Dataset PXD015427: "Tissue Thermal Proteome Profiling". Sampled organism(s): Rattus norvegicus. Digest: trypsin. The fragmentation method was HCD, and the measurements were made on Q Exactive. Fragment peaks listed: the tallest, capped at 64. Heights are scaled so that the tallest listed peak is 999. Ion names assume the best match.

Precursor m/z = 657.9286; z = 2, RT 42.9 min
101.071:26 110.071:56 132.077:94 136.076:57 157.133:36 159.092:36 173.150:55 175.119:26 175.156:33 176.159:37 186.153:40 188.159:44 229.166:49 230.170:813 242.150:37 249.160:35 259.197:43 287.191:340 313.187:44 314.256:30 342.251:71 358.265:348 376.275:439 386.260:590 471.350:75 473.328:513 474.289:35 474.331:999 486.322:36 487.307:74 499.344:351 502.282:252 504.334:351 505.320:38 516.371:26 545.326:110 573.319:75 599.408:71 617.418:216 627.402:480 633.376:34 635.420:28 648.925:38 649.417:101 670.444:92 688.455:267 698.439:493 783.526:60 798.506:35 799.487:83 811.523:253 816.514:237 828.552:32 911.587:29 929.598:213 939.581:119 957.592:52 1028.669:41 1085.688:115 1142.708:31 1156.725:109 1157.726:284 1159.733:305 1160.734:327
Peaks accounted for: Q immonium 101.071 | whole tag 230.170 | int. IQ 242.150 | a1 259.197 | b1 287.191 | int. IQA 313.187 | a2 358.265 | y1 376.275 | b2 386.260 | a3 471.350 | y2-H2O 486.322 | y2-NH3 487.307 | b3 499.344 | y2 504.334 | y3-H2O 599.408 | y3 617.418 | b4 627.402 | p-H2O++ 648.925 | p-NH3++ 649.417 | y4-H2O 670.444 | y4 688.455 | b5 698.439 | a6 783.526 | y5-NH3 799.487 | b6 811.523 | y5 816.514 | a7 911.587 | y6 929.598 | b7 939.581 | y7 1028.669
Sequences that fit:
1. (tmt)-GVIQAIQK(tmt) - 99%
Modifications: a TMT 6/10/11-plex tag on the N-terminus and a TMT 6/10/11-plex tag on K8
Molecular formula: C54[13C]8H109N13[15N]2O15
Error: -0.8 ppm
Intensity explained: 61%
Backbone bonds with an ion: 7 of 7
Species: Rattus norvegicus
Neutral mass: 1313.843 Da